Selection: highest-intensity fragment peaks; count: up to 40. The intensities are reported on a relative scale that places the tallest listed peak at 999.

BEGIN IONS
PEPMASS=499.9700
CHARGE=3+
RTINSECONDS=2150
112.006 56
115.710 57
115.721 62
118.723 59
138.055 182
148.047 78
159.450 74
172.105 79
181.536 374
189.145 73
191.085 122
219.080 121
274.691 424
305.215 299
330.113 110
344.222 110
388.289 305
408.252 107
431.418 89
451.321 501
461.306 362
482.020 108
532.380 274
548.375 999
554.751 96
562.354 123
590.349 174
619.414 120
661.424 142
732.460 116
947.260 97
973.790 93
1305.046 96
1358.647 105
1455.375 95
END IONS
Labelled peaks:
- 451.321: y1
- 548.375: y2
- 274.691: y2++
- 619.414: y3
- 532.380: b2
- 661.424: b3
- 732.460: b4
- 191.085: internal AM(ox)-CO
- 219.080: internal AM(ox)
- 562.354: internal K(tmtpro)E
- 305.215: cleaved tag
Proposed sequence: VK(tmtpro)EAM(ox)APK(tmtpro) (almost certain)
Calculated monoisotopic mass: 1496.8882 Da
Backbone bonds with an ion: 6 of 7
Source protein: Beta-casein (CSN2, P02666)
Taxon: Bos taurus
Measured neutral mass: 1496.888 Da

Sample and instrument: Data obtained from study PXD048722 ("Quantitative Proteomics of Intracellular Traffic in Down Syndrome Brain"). The sample originates from Mus musculus. Enzyme: trypsin. Instrument used: Orbitrap Fusion.